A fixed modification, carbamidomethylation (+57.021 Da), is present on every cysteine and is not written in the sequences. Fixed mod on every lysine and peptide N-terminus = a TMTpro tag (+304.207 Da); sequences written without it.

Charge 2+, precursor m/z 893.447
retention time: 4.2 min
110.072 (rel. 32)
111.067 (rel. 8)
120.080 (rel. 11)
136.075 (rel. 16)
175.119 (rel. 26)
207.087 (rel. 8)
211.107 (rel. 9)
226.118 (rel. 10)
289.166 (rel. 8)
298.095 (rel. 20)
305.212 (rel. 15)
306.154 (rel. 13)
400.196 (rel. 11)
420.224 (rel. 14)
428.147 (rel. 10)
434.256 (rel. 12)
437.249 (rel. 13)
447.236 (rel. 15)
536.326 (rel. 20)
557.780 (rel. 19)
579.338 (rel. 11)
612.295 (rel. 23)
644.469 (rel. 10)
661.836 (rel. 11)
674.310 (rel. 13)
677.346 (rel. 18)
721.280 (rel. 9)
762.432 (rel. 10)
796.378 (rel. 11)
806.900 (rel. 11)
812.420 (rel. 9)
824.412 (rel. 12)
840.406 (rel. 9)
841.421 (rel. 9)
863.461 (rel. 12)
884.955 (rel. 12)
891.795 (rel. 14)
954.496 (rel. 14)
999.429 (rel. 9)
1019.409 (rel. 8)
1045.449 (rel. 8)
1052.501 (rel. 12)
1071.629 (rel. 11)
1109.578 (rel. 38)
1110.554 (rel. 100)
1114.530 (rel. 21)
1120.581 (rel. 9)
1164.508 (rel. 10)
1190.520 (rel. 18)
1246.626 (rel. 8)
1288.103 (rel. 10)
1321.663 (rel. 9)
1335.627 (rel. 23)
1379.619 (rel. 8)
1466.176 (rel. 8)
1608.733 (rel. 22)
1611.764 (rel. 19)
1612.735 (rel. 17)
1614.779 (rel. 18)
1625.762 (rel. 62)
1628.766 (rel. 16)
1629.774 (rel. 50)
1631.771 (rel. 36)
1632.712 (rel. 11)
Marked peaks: 175.12 y1, 437.25 y3, 536.33 y4, 434.26 b1, 677.35 b3, 840.41 b4, 1611.76 b10, 420.22 y3-NH3, 1335.63 y10-NH3, 110.07 imm(H), 136.08 imm(Y), 305.21 tag ion
Leading candidate: EQDYLCHVYVR 0.99
Formula: C73[13C]7H121N19[15N]2O23S | Calculated mass: 1784.8840 Da | Share of listed intensity explained: 20% | Cleavages seen: 6 of 10 | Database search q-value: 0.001 | Protein's organism: Homo sapiens

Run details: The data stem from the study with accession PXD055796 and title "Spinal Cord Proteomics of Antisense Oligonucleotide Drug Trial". In terms of species, the sample is from Homo sapiens. Recorded for this sample: run type: fraction series; material: spinal cord tissue; extract: high-pH reversed-phase peptide fraction; fraction: 62. Peptides were produced with trypsin as the protease. The peptide ions were fragmented by HCD; the mass spectrometer was Orbitrap Astral.